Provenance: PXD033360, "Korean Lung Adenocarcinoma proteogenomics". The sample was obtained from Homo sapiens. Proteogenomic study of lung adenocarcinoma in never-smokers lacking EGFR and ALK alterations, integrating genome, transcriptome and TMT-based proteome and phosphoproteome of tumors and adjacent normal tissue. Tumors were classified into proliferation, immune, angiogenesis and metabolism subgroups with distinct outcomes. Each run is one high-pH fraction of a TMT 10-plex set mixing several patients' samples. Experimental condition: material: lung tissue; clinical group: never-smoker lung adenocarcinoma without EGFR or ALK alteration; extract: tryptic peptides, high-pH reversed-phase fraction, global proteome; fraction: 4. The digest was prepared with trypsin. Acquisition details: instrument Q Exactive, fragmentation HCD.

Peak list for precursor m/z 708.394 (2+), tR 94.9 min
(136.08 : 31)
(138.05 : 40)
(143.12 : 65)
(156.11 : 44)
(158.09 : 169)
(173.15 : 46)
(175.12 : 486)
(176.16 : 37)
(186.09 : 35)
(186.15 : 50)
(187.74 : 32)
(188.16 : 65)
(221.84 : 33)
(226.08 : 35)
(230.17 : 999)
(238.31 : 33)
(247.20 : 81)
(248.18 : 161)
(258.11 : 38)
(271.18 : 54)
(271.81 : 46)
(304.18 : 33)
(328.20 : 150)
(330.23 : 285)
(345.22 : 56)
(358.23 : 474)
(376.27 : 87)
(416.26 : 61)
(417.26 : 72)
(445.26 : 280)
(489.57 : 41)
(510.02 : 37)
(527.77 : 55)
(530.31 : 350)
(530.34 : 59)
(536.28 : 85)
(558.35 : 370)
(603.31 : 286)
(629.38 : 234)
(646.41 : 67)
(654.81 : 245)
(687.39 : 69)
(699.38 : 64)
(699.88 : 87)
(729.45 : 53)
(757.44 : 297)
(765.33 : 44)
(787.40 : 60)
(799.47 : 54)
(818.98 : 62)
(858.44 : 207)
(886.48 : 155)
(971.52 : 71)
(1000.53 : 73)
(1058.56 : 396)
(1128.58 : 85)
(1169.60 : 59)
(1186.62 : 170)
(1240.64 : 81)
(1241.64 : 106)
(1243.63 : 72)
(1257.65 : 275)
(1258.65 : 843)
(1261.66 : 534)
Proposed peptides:
- [+229.1629]-QSLAQENAGLR 99%
Modified residues: a TMT 6/10/11-plex tag on the N-terminus; Molecular formula: C56[13C]4H103N18[15N]O20; Theoretical neutral mass: 1414.7731 Da; Intensity explained: 58%; Protein match: Protein Hook homolog 2 (HOOK2, Q96ED9); Position in protein: 209-219; Precursor neutral mass: 1414.773 Da
Peak annotations:
230.17,tag ion
175.12,y_1
358.23,b_1
1058.56,y_10
558.35,b_3
530.31,y_5
757.44,b_5
330.23,a_1
445.26,b_2
629.38,b_4
858.44,y_8
158.09,y_1-NH3
886.48,b_6
328.20,y_3-NH3
699.88,precursor-NH3^2
1128.58,b_9
1000.53,b_7
417.26,a_2
971.52,y_9
699.38,precursor-H2O^2
416.26,y_4
787.40,y_7
530.34,a_3
345.22,y_3
271.18,y_2-NH3
729.45,a_5
258.11,internal QE
186.09,internal NA